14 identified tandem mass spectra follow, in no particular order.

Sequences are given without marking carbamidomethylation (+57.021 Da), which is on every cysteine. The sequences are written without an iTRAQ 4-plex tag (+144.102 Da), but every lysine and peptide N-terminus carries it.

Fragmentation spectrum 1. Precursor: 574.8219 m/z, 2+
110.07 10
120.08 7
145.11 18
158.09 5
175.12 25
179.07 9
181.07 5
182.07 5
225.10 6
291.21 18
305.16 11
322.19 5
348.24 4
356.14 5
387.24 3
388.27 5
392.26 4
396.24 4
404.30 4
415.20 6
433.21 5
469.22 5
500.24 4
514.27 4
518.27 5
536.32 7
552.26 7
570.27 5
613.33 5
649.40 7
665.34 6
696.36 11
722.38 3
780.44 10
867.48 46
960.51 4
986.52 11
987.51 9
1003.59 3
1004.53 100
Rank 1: HSMLTIFR
Confidence: 99%
Chemical formula: C49[13C]3H85N14[15N]O12S
Calculated mass: 1147.6294 Da
Mass error: -0.1 ppm
Intensity explained: 42%
Precursor neutral mass: 1147.629 Da
Peaks accounted for:
867.48: y7
175.12: y1
145.11: intact tag
696.36: b5-H2O
305.16: y2-NH3
110.07: Imm-H
780.44: y6
120.08: Imm-F
649.40: y5
536.32: y4
158.09: y1-NH3
433.21: internal SMLT
322.19: y2
613.33: b4
500.24: b3

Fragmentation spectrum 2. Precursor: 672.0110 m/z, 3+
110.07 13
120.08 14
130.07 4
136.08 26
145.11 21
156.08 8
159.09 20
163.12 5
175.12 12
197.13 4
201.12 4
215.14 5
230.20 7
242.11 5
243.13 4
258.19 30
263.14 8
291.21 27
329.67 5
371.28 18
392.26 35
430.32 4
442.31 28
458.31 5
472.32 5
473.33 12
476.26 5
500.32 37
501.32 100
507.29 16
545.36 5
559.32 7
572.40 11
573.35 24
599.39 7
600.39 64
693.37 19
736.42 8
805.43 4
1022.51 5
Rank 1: LIAMYNDGAEVWDTK
Confidence: 99%
Chemical formula: C85[13C]6H140N20[15N]2O27S
Calculated mass: 2013.0121 Da
Mass error: -0.5 ppm
Intensity explained: 45%
Precursor neutral mass: 2013.011 Da
Peaks accounted for:
392.26: y2
258.19: b1
442.31: b3
291.21: y1
136.08: Imm-Y
573.35: b4
145.11: intact tag
159.09: Imm-W
693.37: y4
371.28: b2
507.29: y3
736.42: b5
230.20: a1
1022.51: b8
545.36: a4

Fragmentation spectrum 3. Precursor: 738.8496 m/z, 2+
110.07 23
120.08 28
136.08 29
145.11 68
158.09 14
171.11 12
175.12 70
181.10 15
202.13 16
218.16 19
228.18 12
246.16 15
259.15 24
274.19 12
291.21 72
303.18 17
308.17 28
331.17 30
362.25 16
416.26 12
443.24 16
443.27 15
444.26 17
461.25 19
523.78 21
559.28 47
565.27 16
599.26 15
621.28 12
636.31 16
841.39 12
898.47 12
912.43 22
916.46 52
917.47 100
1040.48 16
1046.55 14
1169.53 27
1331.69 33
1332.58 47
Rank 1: YEQAIECYTR
Confidence: 99%
Chemical formula: C61[13C]3H97N16[15N]O21S
Calculated mass: 1475.6837 Da
Mass error: +0.7 ppm
Intensity explained: 31%
Precursor neutral mass: 1475.685 Da
Peaks accounted for:
175.12: y1
145.11: intact tag
136.08: Imm-Y
308.17: b1
1169.53: y9
912.43: y7
636.31: b4
1040.48: y8
565.27: b3
599.26: y4
158.09: y1-NH3
841.39: y6

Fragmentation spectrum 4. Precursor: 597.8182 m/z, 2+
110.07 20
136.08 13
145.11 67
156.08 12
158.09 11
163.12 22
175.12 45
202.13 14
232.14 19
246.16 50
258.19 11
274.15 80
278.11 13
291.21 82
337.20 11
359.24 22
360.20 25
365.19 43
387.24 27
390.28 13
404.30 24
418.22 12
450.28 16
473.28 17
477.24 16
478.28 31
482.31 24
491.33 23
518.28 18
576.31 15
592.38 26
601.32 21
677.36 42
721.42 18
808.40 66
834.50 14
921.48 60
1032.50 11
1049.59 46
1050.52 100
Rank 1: EIMTVTNSR
Confidence: 99%
Chemical formula: C46[13C]3H87N14[15N]O17S
Calculated mass: 1193.6196 Da
Mass error: +1.9 ppm
Intensity explained: 45%
Precursor neutral mass: 1193.622 Da
Peaks accounted for:
274.15: b1
145.11: intact tag
808.40: y7
921.48: y8
246.16: a1
175.12: y1
677.36: y6
387.24: b2
359.24: a2
601.32: b4-H2O
518.28: b3
477.24: y4
576.31: y5
158.09: y1-NH3

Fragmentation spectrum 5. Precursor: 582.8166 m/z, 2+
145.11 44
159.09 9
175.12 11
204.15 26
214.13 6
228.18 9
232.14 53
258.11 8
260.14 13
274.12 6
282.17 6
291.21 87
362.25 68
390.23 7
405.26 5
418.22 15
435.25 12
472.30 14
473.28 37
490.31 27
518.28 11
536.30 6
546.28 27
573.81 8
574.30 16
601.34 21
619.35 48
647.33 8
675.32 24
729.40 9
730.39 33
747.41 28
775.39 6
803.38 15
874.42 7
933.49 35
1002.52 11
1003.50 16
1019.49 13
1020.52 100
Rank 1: SWQEQAK
Confidence: 99%
Chemical formula: C46[13C]6H81N13[15N]2O15
Calculated mass: 1163.6179 Da
Mass error: +0.7 ppm
Intensity explained: 76%
Precursor neutral mass: 1163.619 Da
Peaks accounted for:
291.21: y1
362.25: y2
232.14: b1
619.35: y4
145.11: intact tag
473.28: y3-NH3
933.49: y6
730.39: y5-NH3
747.41: y5
546.28: b3
490.31: y3
204.15: a1
675.32: b4
601.34: y4-H2O
574.30: precursor-NH3 2+
803.38: b5
418.22: b2
472.30: y3-H2O
518.28: a3
159.09: Imm-W
729.40: y5-H2O
647.33: a4
258.11: internal QE
573.81: precursor-H2O 2+
874.42: b6
390.23: a2
775.39: a5

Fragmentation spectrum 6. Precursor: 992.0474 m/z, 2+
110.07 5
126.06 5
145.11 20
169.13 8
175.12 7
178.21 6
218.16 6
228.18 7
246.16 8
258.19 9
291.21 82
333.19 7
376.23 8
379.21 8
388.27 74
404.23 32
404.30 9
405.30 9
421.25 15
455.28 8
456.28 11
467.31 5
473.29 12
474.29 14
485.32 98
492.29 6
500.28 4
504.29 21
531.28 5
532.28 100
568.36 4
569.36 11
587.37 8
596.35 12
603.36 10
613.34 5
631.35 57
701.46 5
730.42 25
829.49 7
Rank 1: TSAQVVVGPVSEAEPPK
Confidence: 90%
Chemical formula: C82[13C]6H147N21[15N]2O28
Calculated mass: 1982.0928 Da
Mass error: -6.3 ppm
Intensity explained: 77%
Precursor neutral mass: 1982.080 Da
Peaks accounted for:
532.28: b4
485.32: y3
291.21: y1
388.27: y2
631.35: b5
404.23: b3
730.42: b6
504.29: a4
145.11: intact tag
596.35: y4-H2O
603.36: a5
376.23: a3
246.16: b1
333.19: b2
829.49: b7
218.16: a1
613.34: b5-H2O
467.31: y3-H2O

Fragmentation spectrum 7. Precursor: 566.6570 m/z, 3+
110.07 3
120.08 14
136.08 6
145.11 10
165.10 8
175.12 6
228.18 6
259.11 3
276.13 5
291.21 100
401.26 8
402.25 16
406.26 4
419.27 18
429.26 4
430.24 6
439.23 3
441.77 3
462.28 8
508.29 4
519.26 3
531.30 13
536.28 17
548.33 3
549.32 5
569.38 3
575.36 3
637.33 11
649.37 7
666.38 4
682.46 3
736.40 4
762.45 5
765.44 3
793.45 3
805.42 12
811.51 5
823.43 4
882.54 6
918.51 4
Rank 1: SLYEVSLLLPTYR
Confidence: 99%
Chemical formula: C77[13C]3H128N17[15N]O22
Calculated mass: 1696.9522 Da
Mass error: -1.8 ppm
Intensity explained: 27%
Precursor neutral mass: 1696.949 Da
Peaks accounted for:
536.28: y4
805.42: b6-H2O
637.33: b4
145.11: intact tag
649.37: y5
175.12: y1
136.08: Imm-Y
762.45: y6
823.43: b6
736.40: b5
508.29: b3
918.51: b7-H2O
519.26: y4-NH3
439.23: y3

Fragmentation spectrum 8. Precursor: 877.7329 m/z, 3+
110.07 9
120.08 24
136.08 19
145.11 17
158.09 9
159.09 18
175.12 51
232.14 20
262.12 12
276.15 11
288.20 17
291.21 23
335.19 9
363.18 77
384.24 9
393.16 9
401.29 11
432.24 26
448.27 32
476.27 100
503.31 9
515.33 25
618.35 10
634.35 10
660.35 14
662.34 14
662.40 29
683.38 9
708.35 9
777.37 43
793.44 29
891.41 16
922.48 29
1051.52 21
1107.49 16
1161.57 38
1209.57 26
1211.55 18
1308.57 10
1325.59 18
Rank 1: SMIWDNTDAQNCEEMFNLLR
Confidence: 99%
Chemical formula: C108[13C]3H171N30[15N]O37S3
Calculated mass: 2630.1685 Da
Mass error: +3.2 ppm
Intensity explained: 76%
Precursor neutral mass: 2630.177 Da
Peaks accounted for:
476.27: b3
363.18: b2
175.12: y1
777.37: b5
448.27: a3
662.40: y5
793.44: y6
922.48: y7
515.33: y4
120.08: Imm-F
1051.52: y8
232.14: b1
159.09: Imm-W
1211.55: y9
1325.59: y10
288.20: y2
145.11: intact tag
1107.49: b8
891.41: b6
662.34: b4
262.12: internal FN
401.29: y3
1308.57: y10-NH3
634.35: a4
335.19: a2
158.09: y1-NH3
393.16: internal MFN

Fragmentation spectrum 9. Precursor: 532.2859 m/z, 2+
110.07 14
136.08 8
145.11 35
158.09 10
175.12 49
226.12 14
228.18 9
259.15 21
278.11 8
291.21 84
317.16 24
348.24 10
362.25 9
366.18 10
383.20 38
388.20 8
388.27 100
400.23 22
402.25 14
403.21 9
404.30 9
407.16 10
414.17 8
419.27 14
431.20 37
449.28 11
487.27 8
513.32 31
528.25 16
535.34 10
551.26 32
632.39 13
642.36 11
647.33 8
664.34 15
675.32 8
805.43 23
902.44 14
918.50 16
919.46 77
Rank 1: NYELPQR
Confidence: 99%
Chemical formula: C44[13C]3H74N13[15N]O14
Calculated mass: 1062.5580 Da
Mass error: -0.7 ppm
Intensity explained: 34%
Precursor neutral mass: 1062.557 Da
Peaks accounted for:
175.12: y1
383.20: y3-NH3
145.11: intact tag
551.26: b3
513.32: y4
805.43: y6
400.23: y3
259.15: b1
664.34: b4
642.36: y5
158.09: y1-NH3
136.08: Imm-Y

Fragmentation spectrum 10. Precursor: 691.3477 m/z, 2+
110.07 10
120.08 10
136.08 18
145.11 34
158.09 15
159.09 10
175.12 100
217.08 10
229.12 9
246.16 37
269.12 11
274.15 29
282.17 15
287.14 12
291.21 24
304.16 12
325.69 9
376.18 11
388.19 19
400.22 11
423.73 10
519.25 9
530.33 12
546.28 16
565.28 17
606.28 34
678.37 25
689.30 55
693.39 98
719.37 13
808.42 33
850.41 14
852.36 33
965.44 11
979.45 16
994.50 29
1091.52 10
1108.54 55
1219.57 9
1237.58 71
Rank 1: ENWDYLLER
Confidence: 99%
Chemical formula: C60[13C]3H92N15[15N]O19
Calculated mass: 1380.6796 Da
Mass error: +0.9 ppm
Intensity explained: 66%
Precursor neutral mass: 1380.681 Da
Peaks accounted for:
175.12: y1
693.39: y5
689.30: b4
1108.54: y8
246.16: a1
145.11: intact tag
808.42: y6
852.36: b5
274.15: b1
994.50: y7
388.19: b2
136.08: Imm-Y
546.28: a3
158.09: y1-NH3
304.16: y2
287.14: y2-NH3
530.33: y4
400.22: y3-NH3
965.44: b6
1091.52: y8-NH3
159.09: Imm-W

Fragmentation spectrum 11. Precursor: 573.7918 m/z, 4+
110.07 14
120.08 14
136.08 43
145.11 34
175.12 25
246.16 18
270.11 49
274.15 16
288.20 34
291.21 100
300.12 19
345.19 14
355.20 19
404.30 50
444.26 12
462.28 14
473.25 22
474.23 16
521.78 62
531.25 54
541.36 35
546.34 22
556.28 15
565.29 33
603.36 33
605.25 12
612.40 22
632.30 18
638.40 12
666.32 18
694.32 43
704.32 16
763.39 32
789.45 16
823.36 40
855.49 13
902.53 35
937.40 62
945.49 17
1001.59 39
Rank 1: AEEGYENLLSPSDMAHIK
Confidence: 99%
Chemical formula: C94[13C]6H158N24[15N]2O33S
Calculated mass: 2291.1347 Da
Mass error: +1.5 ppm
Intensity explained: 61%
Precursor neutral mass: 2291.138 Da
Peaks accounted for:
291.21: y1
521.78: y8 2+
937.40: b7
531.25: b4
404.30: y2
136.08: Imm-Y
694.32: b5
823.36: b6
541.36: y3
145.11: intact tag
565.29: y9 2+
473.25: y7 2+
612.40: y4
300.12: internal PSD
666.32: a5
945.49: y7
474.23: b3
556.28: y9-H2O 2+
110.07: Imm-H
345.19: b2

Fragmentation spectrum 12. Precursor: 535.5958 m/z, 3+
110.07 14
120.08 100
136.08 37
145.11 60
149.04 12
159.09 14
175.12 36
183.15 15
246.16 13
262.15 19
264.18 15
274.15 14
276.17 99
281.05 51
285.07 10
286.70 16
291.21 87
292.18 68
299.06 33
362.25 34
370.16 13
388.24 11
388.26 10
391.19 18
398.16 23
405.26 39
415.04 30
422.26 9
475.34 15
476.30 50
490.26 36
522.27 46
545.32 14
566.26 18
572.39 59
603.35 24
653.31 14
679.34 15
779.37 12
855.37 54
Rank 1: TFEMSDFIVDTR
Confidence: 99%
Chemical formula: C68[13C]3H109N16[15N]O23S
Calculated mass: 1603.7674 Da
Mass error: -1.1 ppm
Intensity explained: 40%
Precursor neutral mass: 1603.766 Da
Peaks accounted for:
120.08: Imm-F
276.17: y2
145.11: intact tag
855.37: b6
522.27: b3
490.26: y4
175.12: y1
603.35: y5
391.19: y3
653.31: b4
246.16: b1

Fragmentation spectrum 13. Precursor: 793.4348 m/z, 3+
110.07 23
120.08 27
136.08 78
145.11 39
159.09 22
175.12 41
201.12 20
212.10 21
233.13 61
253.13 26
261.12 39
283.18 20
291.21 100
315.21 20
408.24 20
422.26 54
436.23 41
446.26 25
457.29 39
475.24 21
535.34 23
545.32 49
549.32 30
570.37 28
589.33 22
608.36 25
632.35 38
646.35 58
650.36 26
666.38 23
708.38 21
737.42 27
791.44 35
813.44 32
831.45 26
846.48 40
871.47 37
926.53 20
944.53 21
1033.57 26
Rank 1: AGYITPVPGGVGPMTVAMLMK
Confidence: 90%
Chemical formula: C102[13C]6H180N24[15N]2O27S3
Calculated mass: 2377.2815 Da
Mass error: +0.4 ppm
Intensity explained: 42%
Precursor neutral mass: 2377.283 Da
Peaks accounted for:
291.21: y1
136.08: Imm-Y
422.26: y2
436.23: b3
846.48: b7
145.11: intact tag
632.35: b5-H2O
549.32: b4
737.42: y5
650.36: b5
666.38: y4
535.34: y3
212.10: internal PGG
408.24: a3

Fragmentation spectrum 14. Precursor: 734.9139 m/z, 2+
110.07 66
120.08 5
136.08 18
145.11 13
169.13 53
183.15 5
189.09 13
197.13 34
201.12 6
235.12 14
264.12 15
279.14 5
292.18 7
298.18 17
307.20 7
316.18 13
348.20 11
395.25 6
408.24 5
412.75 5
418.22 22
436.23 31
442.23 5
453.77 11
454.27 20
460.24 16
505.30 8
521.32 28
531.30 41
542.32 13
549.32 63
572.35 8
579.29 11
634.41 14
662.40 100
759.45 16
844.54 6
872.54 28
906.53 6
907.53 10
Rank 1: FGSLLPIHPVTSG
Confidence: 99%
Chemical formula: C66[13C]3H109N16[15N]O18
Calculated mass: 1467.8207 Da
Mass error: -5.1 ppm
Intensity explained: 84%
Precursor neutral mass: 1467.813 Da
Peaks accounted for:
662.40: b5
110.07: Imm-H
549.32: b4
169.13: internal PV-CO
531.30: b4-H2O
197.13: internal PV
436.23: b3
521.32: a4
872.54: b7
418.22: b3-H2O
298.18: internal PVT
460.24: y5
759.45: b6
264.12: y3
634.41: a5
235.12: internal HP
145.11: intact tag
189.09: internal TS
348.20: internal PIH
579.29: y6-H2O
505.30: b8 2+
292.18: b1
844.54: a7
201.12: internal SL
442.23: y5-H2O
408.24: a3
120.08: Imm-F

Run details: Species of origin: Mus musculus. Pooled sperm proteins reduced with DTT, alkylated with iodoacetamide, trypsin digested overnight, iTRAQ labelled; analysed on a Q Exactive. The sample: material: sperm; itraq mix: Cmtm4 knockout and wild type. Digestion of the proteins employed trypsin. The instrument was Q Exactive.